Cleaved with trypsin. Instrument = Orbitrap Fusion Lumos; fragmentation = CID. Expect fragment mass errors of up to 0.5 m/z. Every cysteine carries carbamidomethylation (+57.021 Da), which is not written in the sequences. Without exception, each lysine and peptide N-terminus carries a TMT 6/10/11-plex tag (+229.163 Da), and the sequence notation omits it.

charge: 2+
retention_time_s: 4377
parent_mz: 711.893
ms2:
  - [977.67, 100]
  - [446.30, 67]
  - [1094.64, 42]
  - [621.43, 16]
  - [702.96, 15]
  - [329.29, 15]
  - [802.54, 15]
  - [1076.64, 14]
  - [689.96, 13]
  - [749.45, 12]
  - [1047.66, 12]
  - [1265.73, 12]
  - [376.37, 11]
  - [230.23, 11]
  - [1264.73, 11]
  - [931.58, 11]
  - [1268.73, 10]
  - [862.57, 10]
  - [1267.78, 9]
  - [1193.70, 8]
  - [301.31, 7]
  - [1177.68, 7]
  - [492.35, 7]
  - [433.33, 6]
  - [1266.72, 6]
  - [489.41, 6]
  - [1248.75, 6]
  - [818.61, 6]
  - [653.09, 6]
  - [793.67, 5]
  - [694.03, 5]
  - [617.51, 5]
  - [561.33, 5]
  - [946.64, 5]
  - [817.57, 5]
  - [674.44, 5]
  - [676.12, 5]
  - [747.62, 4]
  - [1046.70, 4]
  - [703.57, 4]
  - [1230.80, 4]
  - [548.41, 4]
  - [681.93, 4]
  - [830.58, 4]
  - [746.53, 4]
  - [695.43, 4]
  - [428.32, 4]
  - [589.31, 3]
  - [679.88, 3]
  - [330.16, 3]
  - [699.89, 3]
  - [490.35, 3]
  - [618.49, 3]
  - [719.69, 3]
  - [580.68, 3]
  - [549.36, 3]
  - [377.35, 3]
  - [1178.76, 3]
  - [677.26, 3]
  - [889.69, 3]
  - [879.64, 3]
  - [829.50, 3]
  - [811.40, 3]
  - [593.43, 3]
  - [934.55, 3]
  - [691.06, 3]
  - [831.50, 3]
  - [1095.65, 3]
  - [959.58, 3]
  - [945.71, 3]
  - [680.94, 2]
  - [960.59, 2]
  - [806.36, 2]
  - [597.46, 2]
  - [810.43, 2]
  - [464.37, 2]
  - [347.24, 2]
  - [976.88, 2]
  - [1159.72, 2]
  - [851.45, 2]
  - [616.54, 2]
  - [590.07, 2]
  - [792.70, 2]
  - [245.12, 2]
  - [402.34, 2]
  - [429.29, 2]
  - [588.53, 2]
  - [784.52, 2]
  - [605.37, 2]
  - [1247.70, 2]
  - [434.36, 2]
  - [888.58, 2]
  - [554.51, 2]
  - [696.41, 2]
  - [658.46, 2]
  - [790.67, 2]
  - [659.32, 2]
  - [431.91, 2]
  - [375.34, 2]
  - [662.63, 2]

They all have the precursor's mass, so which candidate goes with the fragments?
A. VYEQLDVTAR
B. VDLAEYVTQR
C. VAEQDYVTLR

VYEQLDVTAR, choice A. Matched b and y ions: 16 for A, 5 for B and 3 for C.

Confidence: 99%
Fragment assignments:
ion	m/z
a1	301.31
b1	329.29
y3	347.24
y4-H2O	428.32
y4	446.30
a2	464.37
b2	492.35
y5	561.33
a3	593.43
b3	621.43
y6	674.44
precursor-H2O++	702.96
b4	749.45
y7-H2O	784.52
y7	802.54
b5	862.57
y8	931.58
b6-H2O	959.58
b6	977.67
b7	1076.64
y9	1094.64
y9 M+1	1095.65
b8-H2O	1159.72
b8	1177.68
b8 M+1	1178.76
b9-H2O	1230.80
b9	1248.75